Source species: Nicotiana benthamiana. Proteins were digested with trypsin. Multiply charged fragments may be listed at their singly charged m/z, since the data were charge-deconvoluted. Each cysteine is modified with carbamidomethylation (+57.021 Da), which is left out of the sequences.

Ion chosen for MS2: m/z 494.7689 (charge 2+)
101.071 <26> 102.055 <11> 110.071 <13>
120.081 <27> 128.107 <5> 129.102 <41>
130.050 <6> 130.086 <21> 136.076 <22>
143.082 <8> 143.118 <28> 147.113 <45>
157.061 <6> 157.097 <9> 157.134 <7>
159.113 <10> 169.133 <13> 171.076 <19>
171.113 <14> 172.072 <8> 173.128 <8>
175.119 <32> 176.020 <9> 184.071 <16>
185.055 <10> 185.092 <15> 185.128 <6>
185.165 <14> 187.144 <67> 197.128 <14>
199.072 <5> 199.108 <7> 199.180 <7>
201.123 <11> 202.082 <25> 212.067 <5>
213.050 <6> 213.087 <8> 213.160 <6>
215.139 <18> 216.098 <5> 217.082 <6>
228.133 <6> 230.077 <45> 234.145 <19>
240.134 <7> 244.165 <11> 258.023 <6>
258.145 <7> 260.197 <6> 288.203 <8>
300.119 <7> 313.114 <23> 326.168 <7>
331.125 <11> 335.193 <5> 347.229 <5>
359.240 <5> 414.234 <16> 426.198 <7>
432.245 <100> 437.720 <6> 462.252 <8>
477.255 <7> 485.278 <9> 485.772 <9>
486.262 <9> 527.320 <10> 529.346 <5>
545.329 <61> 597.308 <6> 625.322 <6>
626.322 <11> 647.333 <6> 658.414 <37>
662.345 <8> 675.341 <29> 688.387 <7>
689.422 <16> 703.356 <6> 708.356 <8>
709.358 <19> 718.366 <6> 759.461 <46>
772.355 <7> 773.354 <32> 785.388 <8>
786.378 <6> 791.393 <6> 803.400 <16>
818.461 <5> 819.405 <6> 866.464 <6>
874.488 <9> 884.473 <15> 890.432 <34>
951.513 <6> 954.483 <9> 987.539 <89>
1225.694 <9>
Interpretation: NDTILPTSK
Confidence: 0.99
Close rivals: none found
Mods: none
Elemental formula: C42H73N11O16
Monoisotopic mass: 987.5237 Da
Precursor mass error: -0.4 ppm
Cleavages seen: 8 of 8
Peak assignments:
129.102: y1-H2O
130.086: y1-NH3
147.113: y1
202.082: a2
212.067: b2-H2O
213.050: b2-NH3
230.077: b2
234.145: y2
313.114: b3-H2O
331.125: b3
335.193: y3
414.234: y4-H2O
426.198: b4-H2O
432.245: y4
527.320: y5-H2O
545.329: y5
658.414: y6
759.461: y7
874.488: y8